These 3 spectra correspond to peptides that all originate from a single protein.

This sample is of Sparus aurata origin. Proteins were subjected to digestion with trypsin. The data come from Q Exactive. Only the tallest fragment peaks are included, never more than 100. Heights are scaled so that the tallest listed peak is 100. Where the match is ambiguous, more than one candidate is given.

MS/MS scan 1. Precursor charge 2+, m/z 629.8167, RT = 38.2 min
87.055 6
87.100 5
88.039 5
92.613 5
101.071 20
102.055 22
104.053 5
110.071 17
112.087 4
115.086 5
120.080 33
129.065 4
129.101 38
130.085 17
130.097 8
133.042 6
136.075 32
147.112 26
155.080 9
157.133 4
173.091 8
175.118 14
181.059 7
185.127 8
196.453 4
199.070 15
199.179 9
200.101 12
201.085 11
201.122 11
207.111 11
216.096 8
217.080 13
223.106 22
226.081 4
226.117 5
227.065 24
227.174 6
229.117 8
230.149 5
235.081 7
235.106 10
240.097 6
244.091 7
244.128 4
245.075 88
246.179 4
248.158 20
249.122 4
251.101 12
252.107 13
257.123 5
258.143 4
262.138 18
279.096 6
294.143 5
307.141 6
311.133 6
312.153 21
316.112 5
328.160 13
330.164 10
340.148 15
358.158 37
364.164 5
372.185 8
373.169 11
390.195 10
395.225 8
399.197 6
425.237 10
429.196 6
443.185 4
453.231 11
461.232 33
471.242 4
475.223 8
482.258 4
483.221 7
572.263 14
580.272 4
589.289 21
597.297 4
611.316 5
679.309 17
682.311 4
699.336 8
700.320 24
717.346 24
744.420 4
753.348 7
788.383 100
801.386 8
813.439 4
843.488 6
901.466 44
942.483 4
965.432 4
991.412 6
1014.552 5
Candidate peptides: {"EDILAQQAQDK": "99%"}
Assigned peaks: 88.039 is D immonium | 101.071 is Q immonium | 102.055 is a1 | 129.101 is y1-H2O | 130.085 is y1-NH3 | 147.112 is y1 | 157.133 is int(LA-CO) | 185.127 is int(LA) | 199.179 is int(IL-CO) | 200.101 is int(AQ) | 201.122 is int(DI-CO) | 216.096 is int(QD-CO) | 217.080 is a2 | 227.065 is b2-H2O | 227.174 is int(IL) | 229.117 is int(DI) | 244.091 is int(QD) | 244.128 is y2-H2O | 245.075 is b2 | 257.123 is int(QQ) | 262.138 is y2 | 328.160 is int(AQQ) | 330.164 is a3 | 340.148 is b3-H2O | 358.158 is b3 | 372.185 is y3-H2O | 373.169 is y3-NH3 | 390.195 is y3 | 399.197 is int(AQQA) | 443.185 is int(QAQD) | 453.231 is b4-H2O | 461.232 is y4 | 471.242 is b4 | 572.263 is y5-NH3 | 589.289 is y5 | 699.336 is y6-H2O | 700.320 is y6-NH3 | 717.346 is y6 | 788.383 is y7 | 901.466 is y8 | 1014.552 is y9

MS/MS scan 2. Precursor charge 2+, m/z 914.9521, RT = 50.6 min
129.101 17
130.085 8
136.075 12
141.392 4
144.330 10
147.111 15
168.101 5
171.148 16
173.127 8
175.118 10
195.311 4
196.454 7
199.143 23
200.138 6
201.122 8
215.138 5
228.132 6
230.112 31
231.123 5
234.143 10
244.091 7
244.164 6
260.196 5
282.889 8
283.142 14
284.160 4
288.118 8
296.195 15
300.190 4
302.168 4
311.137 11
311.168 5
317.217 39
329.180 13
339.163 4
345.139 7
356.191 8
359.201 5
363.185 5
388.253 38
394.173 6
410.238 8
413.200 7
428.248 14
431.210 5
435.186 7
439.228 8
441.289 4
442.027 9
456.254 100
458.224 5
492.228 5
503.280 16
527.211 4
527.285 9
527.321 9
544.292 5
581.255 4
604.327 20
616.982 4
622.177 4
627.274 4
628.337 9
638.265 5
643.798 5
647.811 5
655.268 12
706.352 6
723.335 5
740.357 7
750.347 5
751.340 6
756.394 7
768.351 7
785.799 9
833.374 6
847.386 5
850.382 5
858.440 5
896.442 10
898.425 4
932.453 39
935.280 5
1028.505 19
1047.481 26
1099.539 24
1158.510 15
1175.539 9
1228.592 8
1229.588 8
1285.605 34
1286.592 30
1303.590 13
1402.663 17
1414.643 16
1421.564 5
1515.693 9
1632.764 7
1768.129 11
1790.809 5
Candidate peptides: {"LSLTEGEANGTQTAPPSR": "99%"}
Assigned peaks: 173.127 is a2 | 175.118 is y1 | 201.122 is b2 | 284.160 is int(SLT-H2O) | 288.118 is int(TEG) | 296.195 is b3-H2O | 302.168 is int(SLT) | 359.201 is y3 | 431.210 is int(SLTE) | 439.228 is y4-NH3 | 456.254 is y4 | 527.285 is y5 | 544.292 is b5 | 628.337 is y6 | 756.394 is y7 | 1028.505 is y10 | 1099.539 is y11 | 1228.592 is y12 | 1229.588 is y12 13C | 1285.605 is y13 | 1414.643 is y14 | 1515.693 is y15

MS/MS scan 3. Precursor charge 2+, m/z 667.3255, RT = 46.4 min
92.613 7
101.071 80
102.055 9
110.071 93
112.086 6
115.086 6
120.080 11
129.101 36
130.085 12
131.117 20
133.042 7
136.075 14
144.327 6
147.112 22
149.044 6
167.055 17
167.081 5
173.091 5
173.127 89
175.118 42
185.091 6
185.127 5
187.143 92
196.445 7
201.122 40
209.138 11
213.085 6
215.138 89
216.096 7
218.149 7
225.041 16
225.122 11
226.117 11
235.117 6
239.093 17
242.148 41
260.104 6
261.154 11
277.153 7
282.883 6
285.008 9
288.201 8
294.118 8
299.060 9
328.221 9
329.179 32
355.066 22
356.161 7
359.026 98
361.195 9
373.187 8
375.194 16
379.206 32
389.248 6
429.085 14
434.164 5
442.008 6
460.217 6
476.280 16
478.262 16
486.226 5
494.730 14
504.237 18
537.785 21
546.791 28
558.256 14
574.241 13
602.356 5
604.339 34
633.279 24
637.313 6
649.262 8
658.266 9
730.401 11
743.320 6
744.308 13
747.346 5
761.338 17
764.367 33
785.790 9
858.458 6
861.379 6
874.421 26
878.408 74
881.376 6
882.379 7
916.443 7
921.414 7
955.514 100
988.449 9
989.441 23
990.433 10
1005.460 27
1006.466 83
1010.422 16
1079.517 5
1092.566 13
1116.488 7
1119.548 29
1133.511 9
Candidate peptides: {"SLQMLQEENNK": "99%"}
Assigned peaks: 101.071 is Q immonium | 102.055 is E immonium | 129.101 is y1-H2O | 130.085 is y1-NH3 | 147.112 is y1 | 173.127 is a2 | 201.122 is b2 | 261.154 is y2 | 329.179 is b3 | 373.187 is int(LQM) | 375.194 is y3 | 460.217 is b4 | 486.226 is y4-H2O | 504.237 is y4 | 558.256 is y9-H2O^2 | 633.279 is y5 | 743.320 is y6-H2O | 744.308 is y6-NH3 | 761.338 is y6 | 874.421 is y7 | 1005.460 is y8 | 1116.488 is y9-NH3 | 1133.511 is y9
Likely also present: TLIQNC[Carbamidomethyl]GASTIR, 2+, precursor 667.35. Ions: 175.118 is y1 | 215.138 is b2 | 288.201 is y2 | 328.221 is b3 | 389.248 is y3 | 476.280 is y4 | 604.339 is y6 | 764.367 is y7 | 878.408 is y8 | 1006.466 is y9 | 1119.548 is y10

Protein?
CAP-Gly domain containing linker protein 1 (CLIP1, A0A671VVG4).